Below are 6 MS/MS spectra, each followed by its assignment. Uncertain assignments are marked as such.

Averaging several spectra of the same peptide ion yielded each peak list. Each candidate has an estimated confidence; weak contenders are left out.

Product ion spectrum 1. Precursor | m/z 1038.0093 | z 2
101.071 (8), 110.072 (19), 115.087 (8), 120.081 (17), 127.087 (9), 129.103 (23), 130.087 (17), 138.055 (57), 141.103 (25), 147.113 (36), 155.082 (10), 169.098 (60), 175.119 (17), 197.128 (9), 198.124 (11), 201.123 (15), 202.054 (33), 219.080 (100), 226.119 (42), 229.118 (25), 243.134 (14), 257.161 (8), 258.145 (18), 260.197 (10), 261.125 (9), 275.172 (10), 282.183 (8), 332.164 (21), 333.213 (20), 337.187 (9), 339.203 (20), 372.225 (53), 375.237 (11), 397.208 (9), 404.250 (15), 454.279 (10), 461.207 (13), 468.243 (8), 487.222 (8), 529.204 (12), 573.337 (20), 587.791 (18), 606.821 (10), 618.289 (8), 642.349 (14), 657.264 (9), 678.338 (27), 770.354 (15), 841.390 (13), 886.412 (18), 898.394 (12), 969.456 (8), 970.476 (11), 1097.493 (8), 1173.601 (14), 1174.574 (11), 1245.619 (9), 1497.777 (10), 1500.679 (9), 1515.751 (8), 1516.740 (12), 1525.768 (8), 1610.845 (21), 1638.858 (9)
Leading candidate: AM(+15.99)IEAGAAAVHF(+0.98)EDQLASVK
Posterior probability: 0.90
Intensity explained: 33%
Labelled peaks:
101.071 8 immonium Q
110.072 19 immonium H
115.087 8 unassigned
120.081 17 immonium F
127.087 9 unassigned
129.103 23 y1-H2O
130.087 17 y1-NH3
138.055 57 unassigned
141.103 25 unassigned
147.113 36 y1
155.082 10 b2-CH4SO
169.098 60 unassigned
175.119 17 unassigned
197.128 9 unassigned
198.124 11 unassigned
201.123 15 unassigned
202.054 33 unassigned
219.080 100 b2
226.119 42 unassigned
229.118 25 unassigned
243.134 14 unassigned
257.161 8 unassigned
258.145 18 internal ASV
260.197 10 unassigned
261.125 9 unassigned
275.172 10 unassigned
282.183 8 unassigned
332.164 21 b3
333.213 20 y3
337.187 9 unassigned
339.203 20 unassigned
372.225 53 unassigned
375.237 11 unassigned
397.208 9 b4-CH4SO
404.250 15 y4
454.279 10 unassigned
461.207 13 b4
468.243 8 b5-CH4SO
487.222 8 unassigned
529.204 12 unassigned
573.337 20 unassigned
587.791 18 y10^2+
606.821 10 unassigned
618.289 8 unassigned
642.349 14 unassigned
657.264 9 unassigned
678.338 27 unassigned
770.354 15 unassigned
841.390 13 unassigned
886.412 18 unassigned
898.394 12 unassigned
969.456 8 unassigned
970.476 11 unassigned
1097.493 8 unassigned
1173.601 14 unassigned
1174.574 11 y10
1245.619 9 unassigned
1497.777 10 unassigned
1500.679 9 unassigned
1515.751 8 unassigned
1516.740 12 unassigned
1525.768 8 y15-H2O
1610.845 21 unassigned
1638.858 9 unassigned

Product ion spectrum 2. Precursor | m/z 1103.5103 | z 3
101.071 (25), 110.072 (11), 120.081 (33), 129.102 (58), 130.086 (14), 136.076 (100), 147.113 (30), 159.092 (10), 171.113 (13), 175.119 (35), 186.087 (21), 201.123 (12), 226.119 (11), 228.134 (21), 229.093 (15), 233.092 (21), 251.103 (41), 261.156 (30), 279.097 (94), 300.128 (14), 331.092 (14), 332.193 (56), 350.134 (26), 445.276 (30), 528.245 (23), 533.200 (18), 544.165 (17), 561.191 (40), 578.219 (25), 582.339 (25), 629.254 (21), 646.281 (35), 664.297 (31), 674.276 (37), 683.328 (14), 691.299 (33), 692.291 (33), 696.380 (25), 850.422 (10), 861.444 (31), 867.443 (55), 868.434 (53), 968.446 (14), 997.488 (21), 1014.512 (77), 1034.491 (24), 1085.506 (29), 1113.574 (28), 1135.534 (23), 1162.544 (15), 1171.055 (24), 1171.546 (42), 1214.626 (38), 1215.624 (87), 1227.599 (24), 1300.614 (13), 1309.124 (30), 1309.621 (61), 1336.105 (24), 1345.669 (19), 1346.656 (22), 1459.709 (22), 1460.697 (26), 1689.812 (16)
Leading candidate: YDANNIYLATTYSETQN(+0.98)MTVFGNNHIANK
Posterior probability: 0.70
Next best: YDANN(+0.98)IYLATTYSETQNMTVFGNNHIANK (0.10); YDAN(+0.98)NIYLATTYSETQNMTVFGNNHIANK (0.10); YDANNIYLATTYSETQ(+0.98)NMTVFGNNHIANK (0.05)
Positional isomers that this scan does not fully resolve.
Labelled peaks for the leading candidate:
101.071 25 immonium Q
110.072 11 immonium H
120.081 33 immonium F
129.102 58 y1-H2O
130.086 14 y1-NH3
136.076 100 immonium Y
147.113 30 y1
159.092 10 unassigned
171.113 13 unassigned
175.119 35 unassigned
186.087 21 internal AN
201.123 12 internal TV
226.119 11 unassigned
228.134 21 internal NI
229.093 15 internal NN
233.092 21 internal MT
251.103 41 a2
261.156 30 y2
279.097 94 b2
300.128 14 internal ANN
331.092 14 unassigned
332.193 56 y3
350.134 26 b3
445.276 30 y4
528.245 23 unassigned
533.200 18 unassigned
544.165 17 unassigned
561.191 40 b5-NH3
578.219 25 b5
582.339 25 y5
629.254 21 unassigned
646.281 35 unassigned
664.297 31 unassigned
674.276 37 b6-NH3
683.328 14 unassigned
691.299 33 b6
692.291 33 unassigned
696.380 25 y6
850.422 10 y8-NH3
861.444 31 unassigned
867.443 55 y8
868.434 53 y8 M+1
968.446 14 unassigned
997.488 21 y9-NH3
1014.512 77 y9
1034.491 24 unassigned
1085.506 29 y19^2+
1113.574 28 y10
1135.534 23 unassigned
1162.544 15 y21-H2O^2+
1171.055 24 unassigned
1171.546 42 y21^2+
1214.626 38 y11
1215.624 87 unassigned
1227.599 24 unassigned
1300.614 13 y23-H2O^2+
1309.124 30 unassigned
1309.621 61 y23^2+
1336.105 24 unassigned
1345.669 19 y12
1346.656 22 y12 M+1
1459.709 22 unassigned
1460.697 26 y13
1689.812 16 y15

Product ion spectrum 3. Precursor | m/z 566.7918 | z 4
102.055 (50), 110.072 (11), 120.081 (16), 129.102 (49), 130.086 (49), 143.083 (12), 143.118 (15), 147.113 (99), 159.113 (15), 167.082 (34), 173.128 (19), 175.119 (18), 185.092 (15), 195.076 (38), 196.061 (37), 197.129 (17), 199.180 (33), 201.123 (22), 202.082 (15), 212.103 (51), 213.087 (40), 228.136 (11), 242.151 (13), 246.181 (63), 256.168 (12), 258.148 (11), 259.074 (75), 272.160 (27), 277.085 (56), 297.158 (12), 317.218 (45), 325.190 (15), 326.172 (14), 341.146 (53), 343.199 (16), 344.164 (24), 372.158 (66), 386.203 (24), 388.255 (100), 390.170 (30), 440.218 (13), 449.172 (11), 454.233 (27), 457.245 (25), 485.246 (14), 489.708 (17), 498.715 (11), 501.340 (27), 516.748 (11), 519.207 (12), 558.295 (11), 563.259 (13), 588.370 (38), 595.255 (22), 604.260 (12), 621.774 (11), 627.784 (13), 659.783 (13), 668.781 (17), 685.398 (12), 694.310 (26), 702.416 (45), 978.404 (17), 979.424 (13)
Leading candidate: EM(+15.99)LIADGIDPNELLNSLAAVK with a sodium ion in place of a proton (+21.982 Da) (unlocalised)
Posterior probability: 0.90
Labelled peaks:
102.055 50 a1
110.072 11 unassigned
120.081 16 unassigned
129.102 49 y1-H2O
130.086 49 y1-NH3
143.083 12 internal AA
143.118 15 unassigned
147.113 99 y1
159.113 15 y3^2+
167.082 34 unassigned
173.128 19 internal SL-CO
175.119 18 unassigned
185.092 15 unassigned
195.076 38 unassigned
196.061 37 unassigned
197.129 17 unassigned
199.180 33 unassigned
201.123 22 internal SL
202.082 15 internal NS
212.103 51 internal PN
213.087 40 b2-CH4SO
228.136 11 internal LN
242.151 13 internal AAV
246.181 63 y2
256.168 12 internal LAA
258.148 11 unassigned
259.074 75 b2-H2O
272.160 27 internal SLA
277.085 56 b2
297.158 12 unassigned
317.218 45 y3
325.190 15 unassigned
326.172 14 b3-CH4SO
341.146 53 internal PNE
343.199 16 y7-NH3^2+
344.164 24 unassigned
372.158 66 b3-H2O
386.203 24 internal NSLA
388.255 100 y4
390.170 30 b3
440.218 13 unassigned
449.172 11 unassigned
454.233 27 internal PNEL
457.245 25 unassigned
485.246 14 b4-H2O
489.708 17 unassigned
498.715 11 unassigned
501.340 27 y5
516.748 11 unassigned
519.207 12 unassigned
558.295 11 unassigned
563.259 13 unassigned
588.370 38 y6
595.255 22 unassigned
604.260 12 unassigned
621.774 11 unassigned
627.784 13 unassigned
659.783 13 unassigned
668.781 17 unassigned
685.398 12 unassigned
694.310 26 unassigned
702.416 45 y7
978.404 17 unassigned
979.424 13 unassigned

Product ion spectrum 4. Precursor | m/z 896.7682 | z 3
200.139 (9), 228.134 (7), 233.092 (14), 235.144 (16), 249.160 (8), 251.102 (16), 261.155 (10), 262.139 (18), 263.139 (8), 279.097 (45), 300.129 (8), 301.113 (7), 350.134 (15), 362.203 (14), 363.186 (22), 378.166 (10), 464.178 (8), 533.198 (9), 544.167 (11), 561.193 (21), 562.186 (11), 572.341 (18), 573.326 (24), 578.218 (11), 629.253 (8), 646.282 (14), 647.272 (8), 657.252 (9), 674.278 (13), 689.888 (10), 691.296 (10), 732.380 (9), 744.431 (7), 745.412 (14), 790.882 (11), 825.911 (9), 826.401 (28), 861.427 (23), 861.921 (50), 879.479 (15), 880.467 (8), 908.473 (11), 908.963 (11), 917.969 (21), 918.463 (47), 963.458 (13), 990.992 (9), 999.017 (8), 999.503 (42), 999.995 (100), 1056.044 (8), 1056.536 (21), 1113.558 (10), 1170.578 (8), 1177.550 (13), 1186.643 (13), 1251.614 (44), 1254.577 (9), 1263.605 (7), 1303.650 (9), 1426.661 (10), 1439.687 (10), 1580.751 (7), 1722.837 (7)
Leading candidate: YDANNIYLAANYGETRN(+0.98)ATPITNK
Posterior probability: 0.45
Next best: YDANNIYLAAN(+0.98)YGETRNATPITNK (0.25); YDANNIYLAANYGETRNATPITN(+0.98)K (0.25)
Positional isomers that this scan does not fully resolve.
Labelled peaks for the leading candidate:
200.139 9 unassigned
228.134 7 unassigned
233.092 14 unassigned
235.144 16 unassigned
249.160 8 unassigned
251.102 16 a2
261.155 10 y2
262.139 18 unassigned
263.139 8 unassigned
279.097 45 b2
300.129 8 internal ANN
301.113 7 internal DAN
350.134 15 b3
362.203 14 y3
363.186 22 unassigned
378.166 10 unassigned
464.178 8 b4
533.198 9 unassigned
544.167 11 unassigned
561.193 21 b5-NH3
562.186 11 unassigned
572.341 18 y5
573.326 24 unassigned
578.218 11 b5
629.253 8 unassigned
646.282 14 unassigned
647.272 8 unassigned
657.252 9 unassigned
674.278 13 b6-NH3
689.888 10 unassigned
691.296 10 unassigned
732.380 9 unassigned
744.431 7 y7
745.412 14 unassigned
790.882 11 unassigned
825.911 9 y15^2+
826.401 28 unassigned
861.427 23 y16^2+
861.921 50 unassigned
879.479 15 unassigned
880.467 8 unassigned
908.473 11 unassigned
908.963 11 y17-H2O^2+
917.969 21 y17^2+
918.463 47 unassigned
963.458 13 unassigned
990.992 9 y18-NH3^2+
999.017 8 unassigned
999.503 42 y18^2+
999.995 100 unassigned
1056.044 8 y19^2+
1056.536 21 unassigned
1113.558 10 unassigned
1170.578 8 unassigned
1177.550 13 unassigned
1186.643 13 unassigned
1251.614 44 unassigned
1254.577 9 unassigned
1263.605 7 unassigned
1303.650 9 unassigned
1426.661 10 unassigned
1439.687 10 unassigned
1580.751 7 unassigned
1722.837 7 unassigned

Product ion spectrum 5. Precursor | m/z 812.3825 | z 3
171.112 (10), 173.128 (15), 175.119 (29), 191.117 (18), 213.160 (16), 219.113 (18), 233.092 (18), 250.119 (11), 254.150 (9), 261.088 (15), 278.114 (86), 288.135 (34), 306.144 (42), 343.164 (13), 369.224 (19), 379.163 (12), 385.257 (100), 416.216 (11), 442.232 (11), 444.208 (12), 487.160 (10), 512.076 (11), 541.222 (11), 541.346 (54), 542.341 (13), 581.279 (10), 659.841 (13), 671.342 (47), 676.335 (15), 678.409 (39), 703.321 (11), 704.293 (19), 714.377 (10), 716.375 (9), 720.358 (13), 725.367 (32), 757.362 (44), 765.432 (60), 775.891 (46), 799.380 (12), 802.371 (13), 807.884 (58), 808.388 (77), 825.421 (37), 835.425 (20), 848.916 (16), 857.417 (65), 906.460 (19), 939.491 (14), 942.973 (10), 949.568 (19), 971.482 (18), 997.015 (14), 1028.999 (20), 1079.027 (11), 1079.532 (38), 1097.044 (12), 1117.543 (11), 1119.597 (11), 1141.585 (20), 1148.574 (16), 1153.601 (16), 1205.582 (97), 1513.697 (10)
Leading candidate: YN(+0.98)TN(+0.98)GGIVTGDGMGM(+15.99)ALSHGVPLR
Posterior probability: 0.90
Next best: YN(+0.98)TN(+0.98)GGIVTGDGM(+15.99)GMALSHGVPLR (0.10)
Positional isomers that this scan does not fully resolve.
Intensity explained: 57%
Labelled peaks for the leading candidate:
171.112 10 internal GI
173.128 15 unassigned
175.119 29 y1
191.117 18 unassigned
213.160 16 internal IV
219.113 18 unassigned
233.092 18 unassigned
250.119 11 unassigned
254.150 9 internal GVP
261.088 15 b2-H2O
278.114 86 unassigned
288.135 34 unassigned
306.144 42 unassigned
343.164 13 internal N(+0.98)GGI
369.224 19 unassigned
379.163 12 unassigned
385.257 100 y3
416.216 11 unassigned
442.232 11 unassigned
444.208 12 unassigned
487.160 10 unassigned
512.076 11 unassigned
541.222 11 unassigned
541.346 54 y5
542.341 13 y5 M+1
581.279 10 unassigned
659.841 13 unassigned
671.342 47 y13^2+
676.335 15 unassigned
678.409 39 y6
703.321 11 unassigned
704.293 19 b7-H2O
714.377 10 unassigned
716.375 9 unassigned
720.358 13 y14-NH3^2+
725.367 32 y15-CH4SO^2+
757.362 44 y15^2+
765.432 60 y7
775.891 46 y16-CH4SO^2+
799.380 12 y16-NH3^2+
802.371 13 unassigned
807.884 58 y16^2+
808.388 77 y16^2+ M+1
825.421 37 y17-CH4SO^2+
835.425 20 unassigned
848.916 16 y17-NH3^2+
857.417 65 y17^2+
906.460 19 unassigned
939.491 14 unassigned
942.973 10 unassigned
949.568 19 y9
971.482 18 unassigned
997.015 14 unassigned
1028.999 20 unassigned
1079.027 11 y22^2+
1079.532 38 y10-NH3
1097.044 12 unassigned
1117.543 11 unassigned
1119.597 11 unassigned
1141.585 20 unassigned
1148.574 16 unassigned
1153.601 16 y11
1205.582 97 unassigned
1513.697 10 y15

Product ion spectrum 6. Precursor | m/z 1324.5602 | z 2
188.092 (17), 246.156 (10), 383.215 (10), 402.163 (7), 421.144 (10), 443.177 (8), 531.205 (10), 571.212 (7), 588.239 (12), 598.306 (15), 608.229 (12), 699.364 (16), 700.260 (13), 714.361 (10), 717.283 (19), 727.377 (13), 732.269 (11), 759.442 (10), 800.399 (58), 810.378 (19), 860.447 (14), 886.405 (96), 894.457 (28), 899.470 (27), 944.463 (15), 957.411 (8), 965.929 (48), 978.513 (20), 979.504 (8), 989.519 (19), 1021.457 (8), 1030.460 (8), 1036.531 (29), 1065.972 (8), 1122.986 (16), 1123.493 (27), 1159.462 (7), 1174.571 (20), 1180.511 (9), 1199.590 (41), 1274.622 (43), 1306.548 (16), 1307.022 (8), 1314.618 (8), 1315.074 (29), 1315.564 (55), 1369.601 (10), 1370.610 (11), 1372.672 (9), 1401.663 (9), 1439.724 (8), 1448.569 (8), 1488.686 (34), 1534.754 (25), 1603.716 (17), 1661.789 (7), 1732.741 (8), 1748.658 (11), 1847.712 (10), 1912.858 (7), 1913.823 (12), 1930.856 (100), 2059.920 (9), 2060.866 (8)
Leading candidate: WTDN(+0.98)AEPTEDSSDYHVTTSQHAR
Posterior probability: 0.99
Intensity explained: 50%
Labelled peaks:
188.092 17 unassigned
246.156 10 y2
383.215 10 y3
402.163 7 unassigned
421.144 10 unassigned
443.177 8 internal PTED
531.205 10 unassigned
571.212 7 b5-H2O
588.239 12 unassigned
598.306 15 y5
608.229 12 unassigned
699.364 16 y6
700.260 13 b6-H2O
714.361 10 unassigned
717.283 19 unassigned
727.377 13 unassigned
732.269 11 unassigned
759.442 10 unassigned
800.399 58 y7
810.378 19 unassigned
860.447 14 unassigned
886.405 96 unassigned
894.457 28 unassigned
899.470 27 y8
944.463 15 unassigned
957.411 8 y17-NH3^2+
965.929 48 y17^2+
978.513 20 unassigned
979.504 8 unassigned
989.519 19 unassigned
1021.457 8 y18-H2O^2+
1030.460 8 y18^2+
1036.531 29 y9
1065.972 8 y19^2+
1122.986 16 unassigned
1123.493 27 y20^2+
1159.462 7 unassigned
1174.571 20 unassigned
1180.511 9 unassigned
1199.590 41 y10
1274.622 43 unassigned
1306.548 16 unassigned
1307.022 8 unassigned
1314.618 8 y11
1315.074 29 unassigned
1315.564 55 p-H2O^2+
1369.601 10 unassigned
1370.610 11 unassigned
1372.672 9 unassigned
1401.663 9 y12
1439.724 8 unassigned
1448.569 8 unassigned
1488.686 34 y13
1534.754 25 unassigned
1603.716 17 y14
1661.789 7 unassigned
1732.741 8 y15
1748.658 11 unassigned
1847.712 10 unassigned
1912.858 7 y17-H2O
1913.823 12 y17-NH3
1930.856 100 y17
2059.920 9 y18
2060.866 8 unassigned

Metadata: Species: Escherichia coli. Fragmentation by HCD.